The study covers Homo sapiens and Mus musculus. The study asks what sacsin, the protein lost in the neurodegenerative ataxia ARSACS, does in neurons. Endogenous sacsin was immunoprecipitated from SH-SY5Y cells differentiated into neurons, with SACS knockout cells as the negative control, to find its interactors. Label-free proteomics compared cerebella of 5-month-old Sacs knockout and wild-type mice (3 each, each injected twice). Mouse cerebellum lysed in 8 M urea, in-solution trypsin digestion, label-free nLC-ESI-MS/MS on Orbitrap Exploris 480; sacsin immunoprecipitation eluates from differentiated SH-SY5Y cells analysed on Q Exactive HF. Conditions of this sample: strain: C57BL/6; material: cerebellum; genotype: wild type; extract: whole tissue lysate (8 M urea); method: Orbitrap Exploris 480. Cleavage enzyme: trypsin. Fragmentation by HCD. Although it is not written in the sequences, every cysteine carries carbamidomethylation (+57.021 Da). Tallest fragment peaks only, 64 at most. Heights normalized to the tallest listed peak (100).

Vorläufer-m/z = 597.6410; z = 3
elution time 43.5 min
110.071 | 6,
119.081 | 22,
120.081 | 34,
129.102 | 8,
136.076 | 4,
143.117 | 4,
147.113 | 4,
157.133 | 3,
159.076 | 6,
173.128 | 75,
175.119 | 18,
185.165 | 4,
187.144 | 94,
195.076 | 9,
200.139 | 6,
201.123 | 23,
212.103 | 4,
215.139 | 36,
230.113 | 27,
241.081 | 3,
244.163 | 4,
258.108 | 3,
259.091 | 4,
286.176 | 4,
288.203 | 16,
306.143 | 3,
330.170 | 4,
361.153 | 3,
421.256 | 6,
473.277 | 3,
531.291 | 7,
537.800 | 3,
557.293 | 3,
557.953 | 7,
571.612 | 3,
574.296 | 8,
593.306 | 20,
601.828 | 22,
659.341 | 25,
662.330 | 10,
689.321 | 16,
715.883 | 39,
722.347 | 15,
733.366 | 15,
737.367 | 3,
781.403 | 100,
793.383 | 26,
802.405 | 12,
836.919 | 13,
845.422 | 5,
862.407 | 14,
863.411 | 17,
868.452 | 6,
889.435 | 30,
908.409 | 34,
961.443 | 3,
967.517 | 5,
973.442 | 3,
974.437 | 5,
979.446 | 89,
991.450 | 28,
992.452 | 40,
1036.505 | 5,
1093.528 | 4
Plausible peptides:
1. TQMLDQEELLASTRR	99%
Mods: none; Calculated mass: 1789.8992 Da; Mass error: +1.1 ppm; Intensity explained: 24%; Cleavages seen: 7 of 14; Residues the ladder does not order: T1-Q2, E8-R14
Annotation: 175.119 is y1 +R; 473.277 is y8^2; 537.800 is y9^2 +E; 601.828 is y10^2 +Q; 659.341 is y11^2 +D; 715.883 is y12^2 +L; 781.403 is y13^2 +M; 230.113 is b2 +TQ; 361.153 is b3 +M; 836.919 is y14-NH3^2; 212.103 is b2-H2O
Probably mixed in: TGFSLDNGDLR (2+), giving 159.076 is b2; 288.203 is y2; 306.143 is b3; 574.296 is y5; 689.321 is y6; 802.405 is y7; 889.435 is y8; 1036.505 is y9; 1093.528 is y10